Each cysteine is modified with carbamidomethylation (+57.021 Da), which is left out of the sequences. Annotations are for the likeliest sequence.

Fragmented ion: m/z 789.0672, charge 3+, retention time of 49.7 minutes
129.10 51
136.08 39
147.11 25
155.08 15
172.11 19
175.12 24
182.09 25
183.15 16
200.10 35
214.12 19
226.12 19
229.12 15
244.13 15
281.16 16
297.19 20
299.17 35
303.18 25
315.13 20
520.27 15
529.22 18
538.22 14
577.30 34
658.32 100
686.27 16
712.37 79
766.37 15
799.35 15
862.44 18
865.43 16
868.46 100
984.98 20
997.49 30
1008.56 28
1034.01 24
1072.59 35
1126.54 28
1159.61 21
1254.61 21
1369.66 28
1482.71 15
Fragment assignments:
ion	m/z
a2+	172.11
y1+	175.12
b2-H2O+	182.09
b2+	200.10
int. VE	229.12
int. DK	244.13
b3-H2O+	281.16
b3+	299.17
y2+	303.18
y5+	658.32
b7-H2O+	766.37
y7+	868.46
y8+	997.49
y17++	1034.01
y9+	1126.54
y11+	1369.66
Match: QAVVEEQVLDKEEPLPEEQR
Reliability: secure, 99%
Theoretical neutral mass: 2364.1809 Da | Explained intensity: 48% | Backbone bonds with an ion: 9 of 19 | Protein match: Band 4.1-like protein 2 (EPB41L2, O43491) | Neutral mass: 2364.180 Da | Stretches of unproven order: Q1-A2, V4-L9, D10-K11, P14-L15, P16-E18

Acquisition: This one is from Homo sapiens. Sample details: clinical group: histologically normal; time: adult; material: retina; extract: basic reversed-phase peptide fractionation; method: basic reversed-phase fractionation, LTQ Orbitrap Elite; fraction: 12. Frag. method: HCD.